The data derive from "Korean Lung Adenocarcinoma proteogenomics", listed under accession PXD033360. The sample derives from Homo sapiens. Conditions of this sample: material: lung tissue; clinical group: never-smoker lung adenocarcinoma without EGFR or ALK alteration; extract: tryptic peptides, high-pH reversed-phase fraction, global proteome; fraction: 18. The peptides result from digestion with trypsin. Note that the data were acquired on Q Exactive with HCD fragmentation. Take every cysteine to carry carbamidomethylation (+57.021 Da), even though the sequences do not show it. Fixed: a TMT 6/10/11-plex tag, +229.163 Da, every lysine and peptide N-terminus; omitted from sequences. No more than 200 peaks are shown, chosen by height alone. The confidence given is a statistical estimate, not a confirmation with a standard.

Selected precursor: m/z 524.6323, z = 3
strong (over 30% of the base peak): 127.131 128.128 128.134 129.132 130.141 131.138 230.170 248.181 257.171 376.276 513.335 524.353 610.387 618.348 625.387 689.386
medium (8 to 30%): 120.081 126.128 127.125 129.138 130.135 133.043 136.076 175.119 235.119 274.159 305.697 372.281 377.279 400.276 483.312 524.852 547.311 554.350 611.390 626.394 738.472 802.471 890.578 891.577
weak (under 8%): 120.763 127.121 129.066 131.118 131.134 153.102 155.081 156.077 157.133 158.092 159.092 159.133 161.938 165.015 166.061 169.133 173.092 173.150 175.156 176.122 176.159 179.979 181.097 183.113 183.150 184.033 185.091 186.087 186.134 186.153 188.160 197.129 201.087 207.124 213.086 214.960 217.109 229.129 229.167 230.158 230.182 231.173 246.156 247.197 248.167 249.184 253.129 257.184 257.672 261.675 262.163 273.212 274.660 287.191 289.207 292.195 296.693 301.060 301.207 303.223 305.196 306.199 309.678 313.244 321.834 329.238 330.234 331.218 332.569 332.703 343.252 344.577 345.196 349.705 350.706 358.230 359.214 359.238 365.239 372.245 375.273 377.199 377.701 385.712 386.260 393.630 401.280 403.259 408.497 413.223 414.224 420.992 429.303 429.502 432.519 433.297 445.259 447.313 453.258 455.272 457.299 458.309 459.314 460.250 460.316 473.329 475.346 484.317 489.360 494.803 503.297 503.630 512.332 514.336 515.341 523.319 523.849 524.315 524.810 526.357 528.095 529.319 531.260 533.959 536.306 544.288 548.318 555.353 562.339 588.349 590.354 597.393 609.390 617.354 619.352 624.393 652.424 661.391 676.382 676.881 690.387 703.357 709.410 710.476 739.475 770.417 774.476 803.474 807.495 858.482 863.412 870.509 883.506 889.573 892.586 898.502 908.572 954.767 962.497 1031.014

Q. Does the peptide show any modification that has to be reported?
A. Modified: yes (oxidation on M3).

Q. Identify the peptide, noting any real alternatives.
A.
1. GLM[Oxidation]AALCPHK - almost certain, 99%

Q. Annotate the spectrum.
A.
126.128  reporter ion
127.121  reporter ion
127.125  reporter ion
127.131  reporter ion
128.128  reporter ion
128.134  reporter ion
129.132  reporter ion
129.138  reporter ion
130.135  reporter ion
130.141  reporter ion
131.134  reporter ion
131.138  reporter ion
133.043  immonium C(cam)
207.124  internal-PH-CO
230.170  whole tag
231.173  whole tag+i
235.119  internal-PH
257.171  y2²⁺
257.672  y2²⁺+i
287.191  b1
305.697  y3²⁺
306.199  y3²⁺+i
372.281  a2
376.276  y1
377.199  y4-NH3²⁺
377.279  y1+i
377.701  y4-NH3²⁺+i
385.712  y4²⁺
400.276  b2
401.280  b2+i
483.312  b3-CH4SO
484.317  b3-CH4SO+i
503.297  parent-CH4SO³⁺
503.630  parent-CH4SO³⁺+i
513.335  y2
514.336  y2+i
515.341  y2+2i
547.311  b3
548.318  b3+i
554.350  b4-CH4SO
555.353  b4-CH4SO+i
590.354  a4
610.387  y3
611.390  y3+i
618.348  b4
619.352  b4+i
625.387  b5-CH4SO
626.394  b5-CH4SO+i
661.391  a5
689.386  b5
690.387  b5+i
738.472  b6-CH4SO
739.475  b6-CH4SO+i
770.417  y4
774.476  a6
802.471  b6
803.474  b6+i
883.506  y5
898.502  b7-CH4SO
962.497  b7